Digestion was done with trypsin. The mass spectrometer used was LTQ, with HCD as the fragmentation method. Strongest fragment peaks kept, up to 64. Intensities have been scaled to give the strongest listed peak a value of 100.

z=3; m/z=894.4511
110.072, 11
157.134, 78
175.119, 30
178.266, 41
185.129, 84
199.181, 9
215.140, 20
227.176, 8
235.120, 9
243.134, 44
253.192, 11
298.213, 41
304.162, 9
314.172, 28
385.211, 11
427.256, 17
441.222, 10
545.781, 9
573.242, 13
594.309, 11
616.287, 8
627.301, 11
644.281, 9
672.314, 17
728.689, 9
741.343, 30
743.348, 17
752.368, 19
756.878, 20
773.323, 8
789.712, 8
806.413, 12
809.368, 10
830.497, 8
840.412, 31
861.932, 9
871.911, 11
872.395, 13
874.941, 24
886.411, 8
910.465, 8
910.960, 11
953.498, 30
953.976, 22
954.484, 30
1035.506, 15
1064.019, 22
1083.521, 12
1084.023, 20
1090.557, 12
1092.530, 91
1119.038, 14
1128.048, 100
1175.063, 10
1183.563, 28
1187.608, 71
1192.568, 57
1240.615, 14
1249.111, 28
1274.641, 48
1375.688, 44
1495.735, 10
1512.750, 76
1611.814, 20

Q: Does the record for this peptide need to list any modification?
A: No reportable modification.

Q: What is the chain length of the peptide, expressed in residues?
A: The peptide has 24 residues.

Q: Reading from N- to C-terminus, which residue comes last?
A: Arginine (R).

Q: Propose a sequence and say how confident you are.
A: ALLEAGGYSAHVHTSPHLVNWHER (very high)

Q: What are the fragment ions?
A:
1128.048 → y20 2+
1092.530 → y19 2+
185.129 → b2
157.134 → a2
1512.750 → y12
1187.608 → y9
1192.568 → y21 2+
1274.641 → y10
1375.688 → y11
243.134 → LE internal
298.213 → b3
840.412 → y6
741.343 → y5
954.484 → y16 2+ 13C
175.119 → y1
953.498 → y7
314.172 → LEA internal
1249.111 → y22 2+
1183.563 → y21-H2O 2+
874.941 → y14 2+
1064.019 → y18 2+
953.976 → y16 2+
1611.814 → y13
215.140 → LE-CO internal
1084.023 → y19-NH3 2+
756.878 → y12 2+
427.256 → b4
1035.506 → y17 2+
1119.038 → y20-H2O 2+
806.413 → y13 2+
1083.521 → y19-H2O 2+
1090.557 → y8
594.309 → y9 2+
110.072 → H immonium
910.960 → y15 2+ 13C
627.301 → y4
441.222 → y3
545.781 → y8 2+
304.162 → y2
199.181 → LL-CO internal
235.120 → PH internal
227.176 → LL internal
910.465 → y15 2+

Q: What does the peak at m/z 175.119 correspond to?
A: The annotation at m/z 175.119 is y1, which stands for the last residue (R), charge 1+.

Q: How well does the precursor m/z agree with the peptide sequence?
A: By calculation the m/z is 894.4492, which means an error of +2.1 ppm.

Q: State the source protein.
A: tetrahydrofolate synthase (folC, Q2KE79), residues 50 to 73.